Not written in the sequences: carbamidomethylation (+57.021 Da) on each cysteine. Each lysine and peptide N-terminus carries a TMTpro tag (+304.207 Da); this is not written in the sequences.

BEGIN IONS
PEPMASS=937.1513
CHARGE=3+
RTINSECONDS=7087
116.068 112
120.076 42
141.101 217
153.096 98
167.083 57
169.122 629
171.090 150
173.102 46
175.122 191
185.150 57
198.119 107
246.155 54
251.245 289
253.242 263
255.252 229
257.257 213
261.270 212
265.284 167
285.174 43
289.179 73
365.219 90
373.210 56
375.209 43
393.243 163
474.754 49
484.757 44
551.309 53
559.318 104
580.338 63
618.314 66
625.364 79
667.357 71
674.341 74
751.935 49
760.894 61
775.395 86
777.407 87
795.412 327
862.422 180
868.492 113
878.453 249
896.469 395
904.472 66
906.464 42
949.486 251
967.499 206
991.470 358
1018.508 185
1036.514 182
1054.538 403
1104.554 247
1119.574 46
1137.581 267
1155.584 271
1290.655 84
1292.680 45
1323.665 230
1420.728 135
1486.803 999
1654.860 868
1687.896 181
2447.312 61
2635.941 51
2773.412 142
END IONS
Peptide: SSTSQTASTPAPVSVIESTDAIEAR
Est. probability: 99%
Next best: none in contention
Modifications: only the fixed ones
Formula: C111[13C]7H198N30[15N]2O46
Share of listed intensity explained: 60%
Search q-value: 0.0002
Observed mass: 2808.432 Da
Ion assignments: 175.122 = y1, 246.155 = y2, 559.318 = y5, 674.341 = y6, 775.395 = y7, 862.422 = y8, 991.470 = y9, 1104.554 = y10, 1290.655 = y12, 1486.803 = y14, 1654.860 = y16, 878.453 = y17(2+), 667.357 = b4, 795.412 = b5, 896.469 = b6, 967.499 = b7, 1054.538 = b8, 1155.584 = b9, 1323.665 = b11, 1420.728 = b12, 777.407 = b5-H2O, 949.486 = b7-H2O, 1036.514 = b8-H2O, 1137.581 = b9-H2O, 1687.896 = b15-H2O, 365.219 = int PAPV

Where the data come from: Organism of origin: Cricetulus griseus. The sample: run type: fraction series; strain: CHO-K1 GS; material: cells; extract: tryptic peptides, high pH reversed-phase fraction; fraction: fraction 2. Cleaved with trypsin. Instrument used: timsTOF Pro.